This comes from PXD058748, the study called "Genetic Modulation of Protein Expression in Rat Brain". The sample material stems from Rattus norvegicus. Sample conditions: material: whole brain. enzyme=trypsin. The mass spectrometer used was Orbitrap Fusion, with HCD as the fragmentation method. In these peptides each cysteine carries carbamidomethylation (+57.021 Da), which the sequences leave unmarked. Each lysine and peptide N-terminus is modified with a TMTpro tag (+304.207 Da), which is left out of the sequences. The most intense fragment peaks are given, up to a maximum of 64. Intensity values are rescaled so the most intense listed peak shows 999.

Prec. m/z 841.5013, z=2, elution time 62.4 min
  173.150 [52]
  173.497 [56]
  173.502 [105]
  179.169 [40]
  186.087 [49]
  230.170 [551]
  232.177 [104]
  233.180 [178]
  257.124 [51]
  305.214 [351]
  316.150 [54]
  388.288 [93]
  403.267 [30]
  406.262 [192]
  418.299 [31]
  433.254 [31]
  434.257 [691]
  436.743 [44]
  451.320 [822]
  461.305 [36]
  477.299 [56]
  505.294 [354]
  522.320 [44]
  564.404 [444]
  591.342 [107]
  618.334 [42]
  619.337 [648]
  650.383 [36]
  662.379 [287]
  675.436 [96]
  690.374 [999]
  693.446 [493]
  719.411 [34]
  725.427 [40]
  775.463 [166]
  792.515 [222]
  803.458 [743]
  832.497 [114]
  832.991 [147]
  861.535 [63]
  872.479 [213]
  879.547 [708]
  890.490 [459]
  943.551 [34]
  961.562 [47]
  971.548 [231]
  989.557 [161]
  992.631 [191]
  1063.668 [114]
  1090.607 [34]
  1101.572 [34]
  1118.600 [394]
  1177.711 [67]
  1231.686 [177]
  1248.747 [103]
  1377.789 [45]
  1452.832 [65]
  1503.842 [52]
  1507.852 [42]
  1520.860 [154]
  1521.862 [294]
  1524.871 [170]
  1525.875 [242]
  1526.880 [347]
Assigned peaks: 451.320 y1, 564.404 y2, 693.446 y3, 792.515 y4, 879.547 y5, 992.631 y6, 1063.668 y7, 1177.711 y8, 1248.747 y9, 434.257 b1, 505.294 b2, 619.337 b3, 690.374 b4, 803.458 b5, 890.490 b6, 989.557 b7, 1118.600 b8, 1231.686 b9, 675.436 y3-H2O, 861.535 y5-H2O, 872.479 b6-H2O, 971.548 b7-H2O, 1101.572 b8-NH3, 406.262 a1, 477.299 a2, 591.342 a3, 662.379 a4, 775.463 a5, 961.562 a7, 1090.607 a8, 832.497 precursor-H2O++, 832.991 precursor-NH3++, 186.087 int AN, 257.124 int ANA, 316.150 int SVE, 305.214 intact tag
ID: EANAISVELK - firm, 99%
PTMs: only the fixed ones; Formula: C62[13C]14H130N14[15N]4O23; Calculated mass: 1680.9907 Da; Mass error: -1.6 ppm; Share of listed intensity explained: 77%; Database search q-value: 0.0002; Measured neutral mass: 1680.988 Da